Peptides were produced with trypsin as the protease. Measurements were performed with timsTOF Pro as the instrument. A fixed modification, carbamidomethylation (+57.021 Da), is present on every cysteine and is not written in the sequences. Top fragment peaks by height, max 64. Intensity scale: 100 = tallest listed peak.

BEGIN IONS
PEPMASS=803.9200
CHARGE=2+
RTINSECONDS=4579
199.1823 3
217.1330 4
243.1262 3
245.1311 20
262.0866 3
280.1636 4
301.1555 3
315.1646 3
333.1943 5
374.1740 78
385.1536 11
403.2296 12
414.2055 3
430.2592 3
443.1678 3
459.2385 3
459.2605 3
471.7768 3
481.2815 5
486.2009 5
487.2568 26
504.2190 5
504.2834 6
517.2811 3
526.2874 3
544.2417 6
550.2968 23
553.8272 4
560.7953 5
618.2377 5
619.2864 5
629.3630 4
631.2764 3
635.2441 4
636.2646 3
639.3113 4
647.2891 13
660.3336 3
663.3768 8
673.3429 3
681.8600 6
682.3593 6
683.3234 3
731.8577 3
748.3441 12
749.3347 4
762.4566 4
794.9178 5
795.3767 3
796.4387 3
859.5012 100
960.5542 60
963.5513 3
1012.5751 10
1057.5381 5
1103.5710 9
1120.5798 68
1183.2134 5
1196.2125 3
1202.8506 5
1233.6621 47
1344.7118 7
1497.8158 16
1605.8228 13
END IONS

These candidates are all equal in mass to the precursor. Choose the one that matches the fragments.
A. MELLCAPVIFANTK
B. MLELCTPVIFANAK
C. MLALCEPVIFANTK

Chosen: B (MLELCTPVIFANAK). The matched b and y ions number 7 for A, 17 for B and 2 for C.

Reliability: very strong, 99%
Peak annotations:
217.1330  a(2)
245.1311  b(2)
262.0866  CT internal
315.1646  y(3)-NH3
374.1740  b(3)
403.2296  y(4)
430.2592  y(8)^2
459.2605  a(4)
471.7768  y(9)-H2O^2
487.2568  b(4)
550.2968  y(5)
560.7953  y(10)^2
647.2891  b(5)
663.3768  y(6)
673.3429  y(12)-NH3^2
681.8600  y(12)^2
682.3593  y(12)^2 iso1
748.3441  b(6)
762.4566  y(7)
794.9178  precursor-H2O^2
859.5012  y(8)
960.5542  y(9)
1057.5381  b(9)
1120.5798  y(10)
1233.6621  y(11)
1344.7118  y(12)-H2O